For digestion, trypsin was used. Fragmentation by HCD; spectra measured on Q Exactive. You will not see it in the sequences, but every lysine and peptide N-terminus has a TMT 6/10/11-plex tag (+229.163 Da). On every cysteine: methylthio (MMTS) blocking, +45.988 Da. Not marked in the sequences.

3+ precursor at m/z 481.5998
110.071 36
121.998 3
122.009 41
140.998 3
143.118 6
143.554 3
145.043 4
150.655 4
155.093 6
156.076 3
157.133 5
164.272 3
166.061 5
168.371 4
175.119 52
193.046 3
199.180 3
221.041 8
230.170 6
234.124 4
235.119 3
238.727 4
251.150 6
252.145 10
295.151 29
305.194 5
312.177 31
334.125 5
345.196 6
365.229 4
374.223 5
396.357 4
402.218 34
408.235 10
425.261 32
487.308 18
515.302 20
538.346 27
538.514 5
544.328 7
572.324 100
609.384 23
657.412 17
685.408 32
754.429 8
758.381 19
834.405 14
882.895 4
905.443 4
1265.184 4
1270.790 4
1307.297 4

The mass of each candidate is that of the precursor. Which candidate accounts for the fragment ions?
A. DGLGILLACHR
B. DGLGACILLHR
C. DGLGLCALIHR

DGLGLCALIHR, candidate C. A count of matched b and y ions gives 8 for A, 9 for B and 14 for C.

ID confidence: 99%
Fragment annotation: 572.324 is b4+, 175.119 is y1+, 110.071 is imm(H), 402.218 is b2+, 685.408 is b5+, 425.261 is y3+, 312.177 is y2+, 295.151 is y2-NH3+, 538.346 is y4+, 609.384 is y5+, 515.302 is b3+, 758.381 is y6+, 487.308 is a3+, 657.412 is a5+, 834.405 is b6+, 408.235 is y3-NH3+, 221.041 is internal CA, 544.328 is a4+, 251.150 is internal IH, 230.170 is tag ion, 345.196 is b1+, 334.125 is internal LCA, 305.194 is y5++, 374.223 is a2+, 905.443 is b7+, 193.046 is internal CA-CO